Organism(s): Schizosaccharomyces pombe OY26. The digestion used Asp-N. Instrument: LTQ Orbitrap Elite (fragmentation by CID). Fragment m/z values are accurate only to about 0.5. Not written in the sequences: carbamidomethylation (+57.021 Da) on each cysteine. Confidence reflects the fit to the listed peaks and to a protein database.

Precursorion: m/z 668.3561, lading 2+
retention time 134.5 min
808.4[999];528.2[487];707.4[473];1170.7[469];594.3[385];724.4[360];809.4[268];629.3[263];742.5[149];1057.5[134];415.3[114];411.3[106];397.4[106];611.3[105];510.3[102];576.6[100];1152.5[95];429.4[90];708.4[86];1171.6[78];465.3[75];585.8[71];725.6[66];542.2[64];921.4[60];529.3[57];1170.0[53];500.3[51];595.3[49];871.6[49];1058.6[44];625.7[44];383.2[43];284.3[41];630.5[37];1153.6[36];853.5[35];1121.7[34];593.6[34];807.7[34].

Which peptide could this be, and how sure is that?
  DVSLLTIEEGIF, 99%

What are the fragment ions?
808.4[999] [y7+];528.2[487] [b5+];707.4[473] [y6+];1170.7[469] [b11+];594.3[385] [y5+];724.4[360] [b7-H2O+];809.4[268] [y7+ isotope];629.3[263] [b6+];742.5[149] [b7+];1057.5[134] [b10+];415.3[114] [b4+];411.3[106] [unassigned];397.4[106] [b4-H2O+];611.3[105] [b6-H2O+];510.3[102] [b5-H2O+];576.6[100] [unassigned];1152.5[95] [b11-H2O+];429.4[90] [unassigned];708.4[86] [y6+ isotope];1171.6[78] [b11+ isotope];465.3[75] [y4+];585.8[71] [unassigned];725.6[66] [b7-H2O+ isotope];542.2[64] [unassigned];921.4[60] [y8+];529.3[57] [b5+ isotope];1170.0[53] [unassigned];500.3[51] [a5+];595.3[49] [y5+ isotope];871.6[49] [b8+];1058.6[44] [b10+ isotope];625.7[44] [unassigned];383.2[43] [unassigned];284.3[41] [unassigned];630.5[37] [b6+ isotope];1153.6[36] [b11-H2O+ isotope];853.5[35] [b8-H2O+];1121.7[34] [y10+];593.6[34] [unassigned];807.7[34] [unassigned].

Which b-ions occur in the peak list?
b4, b5, b6, b7, b8, b10 and b11.

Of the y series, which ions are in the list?
y4, y5, y6, y7, y8 and y10.